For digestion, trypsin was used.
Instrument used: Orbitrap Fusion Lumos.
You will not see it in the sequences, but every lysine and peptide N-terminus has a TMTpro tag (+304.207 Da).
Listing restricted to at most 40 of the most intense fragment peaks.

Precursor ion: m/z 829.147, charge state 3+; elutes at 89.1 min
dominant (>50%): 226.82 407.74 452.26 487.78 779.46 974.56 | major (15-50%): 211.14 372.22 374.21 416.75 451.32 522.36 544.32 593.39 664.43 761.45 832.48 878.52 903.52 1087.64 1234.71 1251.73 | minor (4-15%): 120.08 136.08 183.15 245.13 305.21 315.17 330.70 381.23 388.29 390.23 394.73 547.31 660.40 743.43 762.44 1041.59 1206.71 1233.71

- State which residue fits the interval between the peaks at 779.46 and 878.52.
  With a residue mass of 99.07, valine (V) matches the gap of 99.06.

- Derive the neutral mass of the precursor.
  Subtract 1.00728 from the m/z and multiply the result by 3: 2484.419 Da.

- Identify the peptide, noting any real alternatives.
  NQLTAAALFPLYVN(deam)AAAK - 0.99

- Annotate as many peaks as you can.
  120.08 is immonium F; 136.08 is immonium Y; 183.15 is internal-PL-CO; 211.14 is internal-PL; 245.13 is internal-FP; 305.21 is tag ion; 315.17 is internal-TAAA; 374.21 is internal-PLY; 390.23 is y5 2+; 451.32 is y1; 522.36 is y2; 547.31 is b2; 593.39 is y3; 660.40 is b3; 664.43 is y4; 743.43 is b4-H2O; 761.45 is b4; 779.46 is y5; 832.48 is b5; 878.52 is y6; 903.52 is b6; 974.56 is b7; 1041.59 is y7; 1087.64 is b8; 1206.71 is a9; 1234.71 is b9; 1251.73 is y9

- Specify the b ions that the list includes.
  b2, b3, b4, b5, b6, b7, b8 and b9.

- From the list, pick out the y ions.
  y1, y2, y3, y4, y5, y6, y7 and y9.

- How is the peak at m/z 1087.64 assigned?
  m/z 1087.64, ion b8, the first 8 residues (NQLTAAAL), charge 1+.

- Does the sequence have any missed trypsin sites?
  Zero missed sites.